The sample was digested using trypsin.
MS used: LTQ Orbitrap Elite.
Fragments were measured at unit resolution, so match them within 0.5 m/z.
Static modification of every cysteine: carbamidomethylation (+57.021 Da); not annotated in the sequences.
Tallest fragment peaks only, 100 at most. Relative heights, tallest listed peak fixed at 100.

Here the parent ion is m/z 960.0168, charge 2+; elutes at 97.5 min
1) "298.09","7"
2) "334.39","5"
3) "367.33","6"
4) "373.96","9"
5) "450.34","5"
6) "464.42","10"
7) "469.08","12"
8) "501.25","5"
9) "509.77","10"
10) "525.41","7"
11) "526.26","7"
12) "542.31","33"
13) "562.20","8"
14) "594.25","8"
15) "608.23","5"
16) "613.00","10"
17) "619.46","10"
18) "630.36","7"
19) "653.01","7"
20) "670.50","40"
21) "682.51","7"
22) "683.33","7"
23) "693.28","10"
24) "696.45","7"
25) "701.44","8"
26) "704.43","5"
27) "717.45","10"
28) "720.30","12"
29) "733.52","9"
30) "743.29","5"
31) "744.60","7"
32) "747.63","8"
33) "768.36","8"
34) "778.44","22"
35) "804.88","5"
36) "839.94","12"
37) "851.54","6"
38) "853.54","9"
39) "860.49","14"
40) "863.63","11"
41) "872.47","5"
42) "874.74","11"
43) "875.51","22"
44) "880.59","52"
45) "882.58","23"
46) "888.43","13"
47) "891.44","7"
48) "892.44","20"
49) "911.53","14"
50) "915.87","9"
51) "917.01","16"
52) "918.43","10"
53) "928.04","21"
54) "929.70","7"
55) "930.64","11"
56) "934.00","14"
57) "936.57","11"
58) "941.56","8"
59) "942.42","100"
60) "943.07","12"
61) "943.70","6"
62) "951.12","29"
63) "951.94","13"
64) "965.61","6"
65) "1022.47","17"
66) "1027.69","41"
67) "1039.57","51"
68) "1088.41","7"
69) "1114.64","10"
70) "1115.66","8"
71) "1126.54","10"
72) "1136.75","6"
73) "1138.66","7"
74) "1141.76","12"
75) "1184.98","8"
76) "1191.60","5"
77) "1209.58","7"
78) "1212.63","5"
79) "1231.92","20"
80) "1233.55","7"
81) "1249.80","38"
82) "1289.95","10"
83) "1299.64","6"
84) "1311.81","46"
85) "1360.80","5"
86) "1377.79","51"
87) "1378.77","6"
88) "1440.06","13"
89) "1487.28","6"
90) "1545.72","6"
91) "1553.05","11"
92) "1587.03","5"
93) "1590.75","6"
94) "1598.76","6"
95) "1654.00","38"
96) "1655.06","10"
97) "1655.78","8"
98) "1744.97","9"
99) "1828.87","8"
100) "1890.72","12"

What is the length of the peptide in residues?
The peptide is 17 residues long.

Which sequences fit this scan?
HQTLQGLNFPLQPAAQR, probability 0.99

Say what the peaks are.
y5 = 542.31 | y6 = 670.50 | y8 = 880.59 | y9 = 1027.69 | y10 = 1141.76 | y12 = 1311.81 | y14 = 1553.05 | y15 = 1654.00 | b3 = 367.33 | b7 = 778.44 | b8 = 892.44 | b9 = 1039.57 | b10 = 1136.75 | b11 = 1249.80 | b12 = 1377.79 | b16 = 1744.97 | y5-NH3 = 525.41 | y8-NH3 = 863.63 | y16-H2O^2 = 882.58 | b8-NH3 = 875.51 | b12-NH3 = 1360.80 | prec-H2O^2 = 951.12 | b12 13C = 1378.77 | y15 13C = 1655.06

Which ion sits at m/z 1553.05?
The peak at m/z 1553.05 is the ion y14, which here means the last 14 residues (LQGLNFPLQPAAQR), charge 1+.

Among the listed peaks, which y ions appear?
y5, y6, y8, y9, y10, y12, y14 and y15.

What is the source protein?
Twinfilin actin binding protein 2 (A0A8C0TEM0), residues 334 to 350 (not unique: other genes encoding it, 2).